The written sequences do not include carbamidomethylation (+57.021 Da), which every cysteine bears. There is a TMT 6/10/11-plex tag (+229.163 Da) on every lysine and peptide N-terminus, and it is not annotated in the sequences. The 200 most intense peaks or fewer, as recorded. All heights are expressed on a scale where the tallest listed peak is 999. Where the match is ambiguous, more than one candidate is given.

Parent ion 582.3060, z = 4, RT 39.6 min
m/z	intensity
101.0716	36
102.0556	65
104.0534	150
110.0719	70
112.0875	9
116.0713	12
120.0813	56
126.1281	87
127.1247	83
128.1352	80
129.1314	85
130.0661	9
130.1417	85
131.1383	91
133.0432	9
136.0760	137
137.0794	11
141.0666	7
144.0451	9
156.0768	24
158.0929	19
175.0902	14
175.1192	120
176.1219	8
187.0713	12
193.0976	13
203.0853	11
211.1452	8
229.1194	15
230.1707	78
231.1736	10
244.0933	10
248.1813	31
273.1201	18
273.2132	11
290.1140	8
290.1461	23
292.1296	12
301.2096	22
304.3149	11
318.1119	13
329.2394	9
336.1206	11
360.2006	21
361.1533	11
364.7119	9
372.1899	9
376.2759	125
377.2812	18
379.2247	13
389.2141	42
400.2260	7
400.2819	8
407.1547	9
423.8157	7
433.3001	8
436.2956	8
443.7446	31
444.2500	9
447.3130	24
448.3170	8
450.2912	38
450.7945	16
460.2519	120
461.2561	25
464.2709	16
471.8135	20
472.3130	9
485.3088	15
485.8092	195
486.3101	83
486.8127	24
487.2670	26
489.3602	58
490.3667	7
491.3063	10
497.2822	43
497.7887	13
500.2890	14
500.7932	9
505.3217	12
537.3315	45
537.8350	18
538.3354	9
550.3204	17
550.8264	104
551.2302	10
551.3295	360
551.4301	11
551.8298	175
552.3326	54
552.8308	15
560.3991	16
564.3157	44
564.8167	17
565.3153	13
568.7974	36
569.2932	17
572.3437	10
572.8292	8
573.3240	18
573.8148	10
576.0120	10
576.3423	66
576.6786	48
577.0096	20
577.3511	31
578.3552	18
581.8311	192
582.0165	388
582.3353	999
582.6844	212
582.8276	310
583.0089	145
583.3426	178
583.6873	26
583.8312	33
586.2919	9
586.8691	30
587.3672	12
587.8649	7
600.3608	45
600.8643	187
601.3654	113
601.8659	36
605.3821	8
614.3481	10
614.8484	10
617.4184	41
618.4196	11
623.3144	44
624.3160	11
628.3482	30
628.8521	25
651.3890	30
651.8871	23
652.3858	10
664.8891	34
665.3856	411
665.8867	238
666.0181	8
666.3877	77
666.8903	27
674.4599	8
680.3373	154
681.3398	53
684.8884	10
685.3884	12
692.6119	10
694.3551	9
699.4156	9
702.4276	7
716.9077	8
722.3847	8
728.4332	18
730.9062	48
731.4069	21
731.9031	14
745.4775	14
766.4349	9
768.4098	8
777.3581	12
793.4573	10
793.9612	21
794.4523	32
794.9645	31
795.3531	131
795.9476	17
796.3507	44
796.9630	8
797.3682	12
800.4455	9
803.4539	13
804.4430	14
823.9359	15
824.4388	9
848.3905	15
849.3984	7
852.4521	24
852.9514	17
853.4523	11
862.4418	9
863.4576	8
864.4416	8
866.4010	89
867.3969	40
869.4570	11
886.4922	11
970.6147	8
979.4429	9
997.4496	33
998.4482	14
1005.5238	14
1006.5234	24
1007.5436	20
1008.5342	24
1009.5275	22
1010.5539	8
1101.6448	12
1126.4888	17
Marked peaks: E immonium 102.0556 | M immonium 104.0534 | R-NH3 immonium 112.0875 | reporter ion 126.1281 | reporter ion 127.1247 | reporter ion 128.1352 | reporter ion 129.1314 | reporter ion 130.1417 | reporter ion 131.1383 | Y immonium 136.0760 | Y immonium M+1 137.0794 | y(1)-NH3 158.0929 | int AM-CO 175.0902 | y(1) 175.1192 | y(1) M+1 176.1219 | int AD 187.0713 | int AM 203.0853 | int VE 229.1194 | cleaved tag 230.1707 | cleaved tag M+1 231.1736 | int ADG 244.0933 | y(2)-NH3 273.1201 | y(2) 290.1461 | int GYA 292.1296 | int MAD 318.1119 | int DGY 336.1206 | y(3)-NH3 372.1899 | y(3) 389.2141 | int ADGY 407.1547 | b(5) 2+ 450.2912 | b(5) 2+ M+1 450.7945 | y(4) 460.2519 | y(4) M+1 461.2561 | b(6) 2+ 485.8092 | b(6) 2+ M+1 486.3101 | b(6) 2+ M+2 486.8127 | b(7) 2+ 551.3295 | b(7) 2+ M+1 551.8298 | b(7) 2+ M+2 552.3326 | b(7) 2+ M+3 552.8308 | b(8) 2+ 600.8643 | b(8) 2+ M+1 601.3654 | b(8) 2+ M+2 601.8659 | y(5) 623.3144 | y(5) M+1 624.3160 | b(9) 2+ 665.3856 | b(9) 2+ M+1 665.8867 | b(9) 2+ M+2 666.3877 | b(9) 2+ M+3 666.8903 | b(2) 674.4599 | y(6) 680.3373 | y(6) M+1 681.3398 | b(10)-NH3 2+ 722.3847 | b(10) 2+ 730.9062 | b(10) 2+ M+1 731.4069 | b(10) 2+ M+2 731.9031 | y(7)-H2O 777.3581 | b(12) 2+ 823.9359 | b(12) 2+ M+1 824.4388 | y(8)-H2O 848.3905 | y(8)-H2O M+1 849.3984 | b(13) 2+ 852.4521 | b(13) 2+ M+1 852.9514 | b(13) 2+ M+2 853.4523 | y(8) 866.4010 | y(8) M+1 867.3969 | b(6) 970.6147 | y(9) 997.4496 | y(9) M+1 998.4482 | b(7) 1101.6448 | y(10) 1126.4888
Assignment: SKPGAAMVEMADGYAVDR (very high)
Chemical formula: C94[13C]8H166N24[15N]2O31S2; Precursor mass error: +3.7 ppm; Intensity explained: 46%; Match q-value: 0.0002; Protein: Heterogeneous nuclear ribonucleoprotein L (Hnrnpl, F1LQ48); Location: 451-468; Protein's organism: Rattus norvegicus; Order not fixed by the main ion series: S1-K2, P3-A5, A11-D12
Looks chimeric with: AYIPEGQR/2 at m/z 581.83, with y(3) 360.2006 | b(2) 464.2709 | y(5) 586.2919 | b(5) 803.4539 | y(7) 862.4418

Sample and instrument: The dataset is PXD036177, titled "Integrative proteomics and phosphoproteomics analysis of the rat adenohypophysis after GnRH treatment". The sample originates from Rattus norvegicus. Conditions of this sample: material: adenohypophysis; multiplexed conditions: negative control and GnRH (gonadorelin) treated. The proteins were cleaved with trypsin. Spectra from Q Exactive HF, fragmentation method HCD.